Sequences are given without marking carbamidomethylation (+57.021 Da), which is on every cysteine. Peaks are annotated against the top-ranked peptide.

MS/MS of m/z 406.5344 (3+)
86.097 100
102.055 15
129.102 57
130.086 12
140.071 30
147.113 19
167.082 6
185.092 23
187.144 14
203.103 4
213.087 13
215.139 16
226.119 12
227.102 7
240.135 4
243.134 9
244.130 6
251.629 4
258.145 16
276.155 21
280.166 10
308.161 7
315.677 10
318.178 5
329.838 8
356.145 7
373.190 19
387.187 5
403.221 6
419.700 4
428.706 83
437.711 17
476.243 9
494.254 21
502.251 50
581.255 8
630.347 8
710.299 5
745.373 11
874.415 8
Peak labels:
147.113 y(1)
276.155 y(2)
203.103 y(3)++
502.251 y(4)
251.629 y(4)++
630.347 y(5)
315.677 y(5)++
745.373 y(6)
373.190 y(6)++
874.415 y(7)
437.711 y(7)++
494.254 y(8)++
329.838 y(8)+++
129.102 y(1)-H2O
130.086 y(1)-NH3
258.145 y(2)-H2O
387.187 y(3)-H2O
428.706 y(7)-H2O++
213.087 b(2)-H2O
102.055 a(1)
187.144 internal-TL-CO
215.139 internal-TL
227.102 internal-PE
243.134 internal-LE
244.130 internal-DK
356.145 internal-PEE
86.097 imm(L/I)
Best candidate: ETLEDKPEEK (99%)
Molecular formula: C51H84N12O22
Calculated mass: 1216.5823 Da
Precursor error: -0.8 ppm
Measured neutral mass: 1216.581 Da

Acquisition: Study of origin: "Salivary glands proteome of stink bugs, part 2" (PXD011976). In terms of species, the sample is from Nezara viridula. Recorded for this sample: material: salivary glands; sex and stage: mature female; extract: soluble protein extract, trypsin digest. The digestion used trypsin. Mass spectrometer used: Q Exactive Plus.